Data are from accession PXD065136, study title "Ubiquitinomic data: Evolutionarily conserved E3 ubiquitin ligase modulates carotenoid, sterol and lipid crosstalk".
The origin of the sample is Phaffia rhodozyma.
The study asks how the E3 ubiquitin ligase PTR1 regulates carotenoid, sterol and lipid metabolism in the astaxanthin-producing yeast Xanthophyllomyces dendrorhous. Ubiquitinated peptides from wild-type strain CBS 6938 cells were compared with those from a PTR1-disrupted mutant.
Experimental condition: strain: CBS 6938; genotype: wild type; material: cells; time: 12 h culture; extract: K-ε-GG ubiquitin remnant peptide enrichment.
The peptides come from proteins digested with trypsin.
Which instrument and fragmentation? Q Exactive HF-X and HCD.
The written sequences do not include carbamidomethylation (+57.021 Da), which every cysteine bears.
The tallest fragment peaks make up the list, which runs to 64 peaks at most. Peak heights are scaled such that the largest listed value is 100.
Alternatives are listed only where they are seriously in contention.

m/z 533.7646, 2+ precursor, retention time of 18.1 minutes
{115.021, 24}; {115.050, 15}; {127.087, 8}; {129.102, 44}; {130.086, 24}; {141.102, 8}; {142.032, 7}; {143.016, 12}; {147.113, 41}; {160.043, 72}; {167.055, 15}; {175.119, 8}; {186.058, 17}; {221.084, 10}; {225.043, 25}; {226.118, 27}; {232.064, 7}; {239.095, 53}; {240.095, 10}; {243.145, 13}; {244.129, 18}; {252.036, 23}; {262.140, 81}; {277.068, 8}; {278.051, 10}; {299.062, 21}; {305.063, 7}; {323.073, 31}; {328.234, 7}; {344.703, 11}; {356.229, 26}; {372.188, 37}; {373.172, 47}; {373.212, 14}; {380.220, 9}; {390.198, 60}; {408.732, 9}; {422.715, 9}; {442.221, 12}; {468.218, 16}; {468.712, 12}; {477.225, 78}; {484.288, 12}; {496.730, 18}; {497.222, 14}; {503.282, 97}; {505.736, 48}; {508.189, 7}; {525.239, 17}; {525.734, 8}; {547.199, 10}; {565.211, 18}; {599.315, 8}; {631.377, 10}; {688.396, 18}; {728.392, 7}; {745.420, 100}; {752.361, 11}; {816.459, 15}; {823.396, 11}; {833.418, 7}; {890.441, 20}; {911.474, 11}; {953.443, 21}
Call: GSVASM[+15.9949]SLGGGK 75%
Precursor neutral mass: 1065.515 Da
Peak labels:
147.113: y1+
752.361: y8+
823.396: y9+
244.129: b3+
129.102: y1-H2O+
130.086: y1-NH3+
243.145: y3-H2O+
496.730: y11-NH3++
226.118: b3-H2O+